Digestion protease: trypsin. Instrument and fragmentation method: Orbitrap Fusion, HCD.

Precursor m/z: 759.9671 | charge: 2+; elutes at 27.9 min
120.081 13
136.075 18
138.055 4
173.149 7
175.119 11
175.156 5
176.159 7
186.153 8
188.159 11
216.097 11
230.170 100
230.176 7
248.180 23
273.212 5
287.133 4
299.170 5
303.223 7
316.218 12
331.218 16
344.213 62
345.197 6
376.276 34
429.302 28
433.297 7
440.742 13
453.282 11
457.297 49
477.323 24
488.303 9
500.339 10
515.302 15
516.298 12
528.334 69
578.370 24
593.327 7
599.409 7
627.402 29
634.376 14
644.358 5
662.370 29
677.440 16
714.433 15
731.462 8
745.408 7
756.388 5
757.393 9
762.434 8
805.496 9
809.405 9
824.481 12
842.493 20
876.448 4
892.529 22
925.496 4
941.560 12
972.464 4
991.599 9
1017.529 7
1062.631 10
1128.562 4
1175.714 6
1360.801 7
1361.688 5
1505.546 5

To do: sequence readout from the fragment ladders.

Given a precursor m/z of 759.9671 and a charge of 2+, the neutral mass equals 1517.920 Da.

We read the y series from the C-terminus, starting from water plus a proton (19.018):
y1 376.276: +357.258 = K(+229.16)
y2 477.323: +101.047 = T
y3 578.370: +101.047 = T
y4 677.440: +99.070 = V
y5 805.496: +128.056 = Q
y6 892.529: +87.033 = S
y7 991.599: +99.070 = V
y8 1062.631: +71.032 = A
y9 1175.714: +113.083 = L/I
From: last y ion; to: whole peptide (MH+); difference: 343.21 = N with the terminal +229.16

b series (read from the N-terminus; start 1.007, a proton):
b1 344.213: +343.206 = N with the terminal +229.16
b2 457.297: +113.084 = L/I
b3 528.334: +71.037 = A
b4 627.402: +99.068 = V
b5 714.433: +87.031 = S
b6 842.493: +128.060 = Q
b7 941.560: +99.067 = V
Last b ion to MH+ minus water: 559.36 = a stretch of undetermined residues

The peptide matched here is [+229.1629]-NLAVSQVTTK[+229.1629]; its mass is calculated as 1517.918 Da. The mass differences alone cannot distinguish L from I.

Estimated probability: 0.99
Matched peaks: {"intact tag": 230.170, "b3": 528.334, "b1": 344.213, "b2": 457.297, "y1": 376.276, "b4": 627.402, "a2": 429.302, "y3": 578.370, "y2": 477.323, "y6": 892.529, "b6": 842.493, "y4": 677.440, "b5": 714.433, "b7": 941.560, "a1": 316.218, "b6-18": 824.481, "int SQ": 216.097, "y8": 1062.631, "a3": 500.339, "y5": 805.496, "y7": 991.599, "a4": 599.409, "y9": 1175.714}